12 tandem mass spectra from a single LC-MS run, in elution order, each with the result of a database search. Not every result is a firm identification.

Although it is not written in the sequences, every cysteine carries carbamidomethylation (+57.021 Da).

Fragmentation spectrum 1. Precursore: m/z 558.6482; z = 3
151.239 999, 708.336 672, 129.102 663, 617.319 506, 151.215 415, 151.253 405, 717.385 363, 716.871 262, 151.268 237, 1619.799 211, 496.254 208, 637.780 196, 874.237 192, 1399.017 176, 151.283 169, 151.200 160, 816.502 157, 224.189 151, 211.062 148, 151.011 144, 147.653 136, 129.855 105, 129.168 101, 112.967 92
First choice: IKAKPVNSKPDSAYR 0.90
Marked peaks:
y6: 708.34
y11++: 617.32
y13++: 716.87
y4: 496.25

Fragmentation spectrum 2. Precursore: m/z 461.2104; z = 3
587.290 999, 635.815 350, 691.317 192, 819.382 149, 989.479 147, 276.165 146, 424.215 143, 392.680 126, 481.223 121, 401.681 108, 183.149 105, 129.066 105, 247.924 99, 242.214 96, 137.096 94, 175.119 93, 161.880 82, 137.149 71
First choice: SSSMGLQEYHSR 0.90
Marked peaks:
b7: 691.32
y6: 819.38
y8: 989.48
y6-NH3++: 401.68
y1: 175.12

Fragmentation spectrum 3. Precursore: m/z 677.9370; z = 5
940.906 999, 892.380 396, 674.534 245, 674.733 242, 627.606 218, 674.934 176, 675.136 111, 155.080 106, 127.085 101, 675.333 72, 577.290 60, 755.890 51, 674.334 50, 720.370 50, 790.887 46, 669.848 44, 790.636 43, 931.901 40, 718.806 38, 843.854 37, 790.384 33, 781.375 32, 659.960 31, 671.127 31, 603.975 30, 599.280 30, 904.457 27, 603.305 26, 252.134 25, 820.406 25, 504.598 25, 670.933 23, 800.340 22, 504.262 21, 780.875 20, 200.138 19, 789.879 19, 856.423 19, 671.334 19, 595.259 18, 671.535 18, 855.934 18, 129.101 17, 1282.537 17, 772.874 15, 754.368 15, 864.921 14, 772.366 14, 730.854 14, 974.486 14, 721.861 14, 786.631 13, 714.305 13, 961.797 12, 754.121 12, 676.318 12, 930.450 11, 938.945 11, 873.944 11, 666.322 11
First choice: QVFKSLCREEAETPAEATGKPQRDEAGPQR 0.90
Marked peaks:
precursor-NH3^5: 674.53
precursor-NH3^5 iso1: 674.73
precursor-NH3^5 iso2: 674.93
precursor-NH3^5 iso3: 675.14
y10++: 577.29
y14++: 755.89
precursor-H2O^5: 674.33
y13++: 720.37
b13++ iso2: 790.89
y12++: 669.85
b13++ iso1: 790.38
b13-NH3++: 781.38
y17++: 904.46
y17+++: 603.31
y15++: 820.41
y14+++ iso1: 504.60
y14+++: 504.26
b13-H2O++: 780.88
a2: 200.14
b13++: 789.88
y16++: 855.93
b15-H2O++: 864.92
y7: 772.37
b12-NH3++: 730.85
y26+++: 961.80
b11-NH3++: 666.32

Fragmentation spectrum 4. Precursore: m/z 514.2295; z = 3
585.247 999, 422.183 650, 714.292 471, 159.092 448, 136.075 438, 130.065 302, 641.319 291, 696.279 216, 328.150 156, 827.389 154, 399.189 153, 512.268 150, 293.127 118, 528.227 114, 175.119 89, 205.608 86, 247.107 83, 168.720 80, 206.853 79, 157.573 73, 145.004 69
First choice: LPTEAEWEYSCR 0.99
Marked peaks:
y4: 585.25
y3: 422.18
y5: 714.29
W immonium: 159.09
Y immonium: 136.08
b6: 641.32
y5-H2O: 696.28
PTE internal: 328.15
b7: 827.39
PTEA internal: 399.19
b5: 512.27
y4++: 293.13
PTEAE internal: 528.23
y1: 175.12

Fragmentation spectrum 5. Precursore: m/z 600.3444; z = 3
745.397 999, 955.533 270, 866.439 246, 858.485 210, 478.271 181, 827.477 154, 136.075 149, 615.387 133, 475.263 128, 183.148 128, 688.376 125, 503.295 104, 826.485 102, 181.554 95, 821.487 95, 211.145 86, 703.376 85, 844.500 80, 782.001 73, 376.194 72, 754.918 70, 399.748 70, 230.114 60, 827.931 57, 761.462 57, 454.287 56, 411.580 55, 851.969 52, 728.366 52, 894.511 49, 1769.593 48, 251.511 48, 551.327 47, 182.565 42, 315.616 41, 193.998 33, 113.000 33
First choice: QTPKLLYPLGGQTNLR 0.90
Marked peaks:
y7: 745.40
y9: 955.53
y8: 858.49
y9++: 478.27
Y immonium: 136.08
PKLLY internal: 615.39
PL-CO internal: 183.15
y6: 688.38
y4: 503.30
b7-H2O: 826.49
PL internal: 211.15
b7: 844.50
b2: 230.11
y7-NH3: 728.37

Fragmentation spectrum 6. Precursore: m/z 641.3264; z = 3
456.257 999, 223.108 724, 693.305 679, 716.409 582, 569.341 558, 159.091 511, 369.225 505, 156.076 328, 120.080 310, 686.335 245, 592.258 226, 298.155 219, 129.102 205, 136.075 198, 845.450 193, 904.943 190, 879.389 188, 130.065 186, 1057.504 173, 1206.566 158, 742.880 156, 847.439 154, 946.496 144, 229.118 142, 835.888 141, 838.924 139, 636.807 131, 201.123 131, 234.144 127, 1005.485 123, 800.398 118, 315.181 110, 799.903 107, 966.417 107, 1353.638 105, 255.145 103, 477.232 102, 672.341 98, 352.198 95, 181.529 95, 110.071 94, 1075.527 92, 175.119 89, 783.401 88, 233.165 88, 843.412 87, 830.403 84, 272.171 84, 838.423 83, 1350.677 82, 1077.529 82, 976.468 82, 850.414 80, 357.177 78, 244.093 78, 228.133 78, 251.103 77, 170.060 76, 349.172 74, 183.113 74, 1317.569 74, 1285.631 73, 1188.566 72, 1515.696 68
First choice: IDQSKFQETEFLSPPR 0.99
Marked peaks:
y4: 456.26
y6: 716.41
y5: 569.34
y3: 369.23
F immonium: 120.08
y7: 845.45
y15++: 904.94
b10: 1206.57
b7: 847.44
y8: 946.50
b2: 229.12
y14-NH3++: 838.92
a2: 201.12
b11: 1353.64
y2-NH3: 255.15
EFLS internal: 477.23
y3-NH3: 352.20
y9: 1075.53
y1: 175.12
y13++: 783.40
b7-NH3: 830.40
y2: 272.17
y14-H2O++: 838.42
y11: 1350.68
b9: 1077.53
b8: 976.47
b3: 357.18
DQ internal: 244.09
b10-H2O: 1188.57

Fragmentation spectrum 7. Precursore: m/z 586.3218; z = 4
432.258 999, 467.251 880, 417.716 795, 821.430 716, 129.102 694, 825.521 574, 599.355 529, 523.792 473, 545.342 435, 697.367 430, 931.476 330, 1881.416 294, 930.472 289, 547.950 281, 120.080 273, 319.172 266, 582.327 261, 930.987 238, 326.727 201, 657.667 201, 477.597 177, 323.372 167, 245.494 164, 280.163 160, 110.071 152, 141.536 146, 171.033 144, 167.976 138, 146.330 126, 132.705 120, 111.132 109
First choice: KILQAFPDMHNSSISKILGSR 0.90
Marked peaks:
y4: 432.26
y15++: 821.43
y5: 545.34
y17++: 930.47
y15+++: 547.95
F immonium: 120.08
y3: 319.17
H immonium: 110.07

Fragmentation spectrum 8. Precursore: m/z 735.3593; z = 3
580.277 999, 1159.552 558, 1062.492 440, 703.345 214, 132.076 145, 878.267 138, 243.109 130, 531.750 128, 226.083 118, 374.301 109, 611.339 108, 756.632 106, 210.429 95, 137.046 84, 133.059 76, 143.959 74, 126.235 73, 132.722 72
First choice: NQPTVYIAASPPNTDELMSR 0.60
Marked peaks:
y10++: 580.28
y10: 1159.55
y9: 1062.49
b6: 703.35
b2: 243.11
y9++: 531.75
b2-NH3: 226.08

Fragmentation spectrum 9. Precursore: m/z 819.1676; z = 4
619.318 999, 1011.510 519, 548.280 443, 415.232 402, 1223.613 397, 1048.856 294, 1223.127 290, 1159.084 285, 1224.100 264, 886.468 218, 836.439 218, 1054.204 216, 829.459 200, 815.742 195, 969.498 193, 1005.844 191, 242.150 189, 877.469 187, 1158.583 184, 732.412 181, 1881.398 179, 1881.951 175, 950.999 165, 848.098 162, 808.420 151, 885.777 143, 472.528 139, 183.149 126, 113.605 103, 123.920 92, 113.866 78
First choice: LQQLFRDVEDEETWIREKEPIAASTNR 0.90
Marked peaks:
y6: 619.32
y25+++: 1011.51
y5: 548.28
y8++: 415.23
b19++: 1223.13
b18++ iso1: 1159.08
y15++: 886.47
y26+++: 1054.20
y8: 829.46
b19+++: 815.74
b2: 242.15
y15-H2O++: 877.47
b18++: 1158.58
y7: 732.41
y16++: 951.00
b20+++: 848.10
b21+++: 885.78

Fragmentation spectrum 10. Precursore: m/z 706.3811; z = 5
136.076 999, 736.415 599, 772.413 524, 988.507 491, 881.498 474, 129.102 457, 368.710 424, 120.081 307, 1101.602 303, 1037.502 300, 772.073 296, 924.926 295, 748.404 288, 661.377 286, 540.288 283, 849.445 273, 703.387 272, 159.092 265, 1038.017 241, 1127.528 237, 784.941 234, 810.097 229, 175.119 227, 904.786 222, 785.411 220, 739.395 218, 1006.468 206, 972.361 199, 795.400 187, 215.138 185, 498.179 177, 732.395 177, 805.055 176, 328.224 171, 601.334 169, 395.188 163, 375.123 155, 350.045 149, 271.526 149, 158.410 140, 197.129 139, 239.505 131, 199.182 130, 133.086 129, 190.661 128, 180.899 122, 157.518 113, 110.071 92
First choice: KFQILNDEIITILDKYLKSGDGEGTPVEHVR 0.60
Marked peaks:
Y immonium: 136.08
y6: 736.42
y21+++ iso1: 772.41
b8: 988.51
y6++: 368.71
F immonium: 120.08
b9: 1101.60
y21+++: 772.07
y4: 540.29
y1: 175.12
IIT internal: 328.22
H immonium: 110.07

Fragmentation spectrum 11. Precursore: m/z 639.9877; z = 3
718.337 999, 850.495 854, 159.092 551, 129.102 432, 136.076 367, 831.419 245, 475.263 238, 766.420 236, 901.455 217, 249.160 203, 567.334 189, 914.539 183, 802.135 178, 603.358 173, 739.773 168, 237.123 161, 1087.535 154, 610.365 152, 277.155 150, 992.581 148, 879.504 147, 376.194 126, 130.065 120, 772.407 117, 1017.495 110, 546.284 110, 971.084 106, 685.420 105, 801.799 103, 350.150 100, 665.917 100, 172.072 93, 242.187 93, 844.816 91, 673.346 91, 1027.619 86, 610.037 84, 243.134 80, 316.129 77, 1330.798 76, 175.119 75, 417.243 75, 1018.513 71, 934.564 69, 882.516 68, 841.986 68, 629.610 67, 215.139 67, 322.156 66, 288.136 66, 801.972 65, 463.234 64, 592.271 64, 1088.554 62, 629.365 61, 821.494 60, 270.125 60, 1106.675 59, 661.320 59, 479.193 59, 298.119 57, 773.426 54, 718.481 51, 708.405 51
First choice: KWTWAVEWLGDELER 0.99
Marked peaks:
y6: 718.34
W immonium: 159.09
y7: 831.42
b7: 901.46
b8: 1087.54
b6: 772.41
y8: 1017.50
y4: 546.28
b5: 673.35
y1: 175.12
y3: 417.24
y5-H2O++: 322.16
y5: 661.32

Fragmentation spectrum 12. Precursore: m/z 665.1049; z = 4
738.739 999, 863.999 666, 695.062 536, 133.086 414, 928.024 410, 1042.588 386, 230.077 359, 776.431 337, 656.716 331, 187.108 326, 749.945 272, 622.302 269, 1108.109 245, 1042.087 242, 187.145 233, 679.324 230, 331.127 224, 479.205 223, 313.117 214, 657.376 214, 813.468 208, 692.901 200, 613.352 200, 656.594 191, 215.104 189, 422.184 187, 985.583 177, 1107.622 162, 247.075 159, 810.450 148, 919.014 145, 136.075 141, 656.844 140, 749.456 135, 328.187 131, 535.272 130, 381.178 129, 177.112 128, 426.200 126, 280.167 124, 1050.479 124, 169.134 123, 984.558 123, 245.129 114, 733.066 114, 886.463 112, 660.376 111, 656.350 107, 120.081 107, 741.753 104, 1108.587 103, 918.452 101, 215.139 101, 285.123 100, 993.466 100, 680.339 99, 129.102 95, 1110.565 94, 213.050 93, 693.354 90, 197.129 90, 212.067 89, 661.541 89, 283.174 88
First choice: DNTIMDLQTQLKEVLRENDLLR 0.90
Marked peaks:
y18+++: 738.74
y14++: 864.00
y17+++: 695.06
y15++: 928.02
y17++ iso1: 1042.59
b2: 230.08
y19+++: 776.43
y16+++: 656.72
y17++: 1042.09
TI-CO internal: 187.15
b3: 331.13
b3-H2O: 313.12
y13++: 813.47
y11++: 692.90
MD internal: 247.08
y15-H2O++: 919.01
y12++: 749.46
b4-H2O: 426.20
y16++: 984.56
TI internal: 215.14
b2-NH3: 213.05
TI-H2O internal: 197.13
b2-H2O: 212.07

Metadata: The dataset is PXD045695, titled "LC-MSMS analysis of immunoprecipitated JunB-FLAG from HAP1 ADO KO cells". The analysed material came from Homo sapiens. The study asks whether N-terminal cysteine proteins are acetylated by NatA or oxidised by the oxygen-sensing enzyme ADO. Here, FLAG-tagged JunB was immunoprecipitated from ADO knockout HAP1 cells treated with control siRNA or siRNA against NAA10 or NAA20, with two biological replicates each. The JunB N-terminal acetylation status was then determined by LC-MS/MS. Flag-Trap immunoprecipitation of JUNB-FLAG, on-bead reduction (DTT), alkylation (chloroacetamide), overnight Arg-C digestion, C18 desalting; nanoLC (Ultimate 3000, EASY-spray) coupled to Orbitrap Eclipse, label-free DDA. Sample conditions: strain: HAP1; material: cells; genotype: ADO knockout, transfected with JUNB-FLAG plasmid; health: chronic myelogenous leukemia derived cell line; treatment: non-targeting control siRNA; dose: 25 nM siRNA; medium: IMDM; extract: JUNB-FLAG immunoprecipitation (Flag-Trap), Arg-C digest. Data were collected with HCD fragmentation on Orbitrap Eclipse.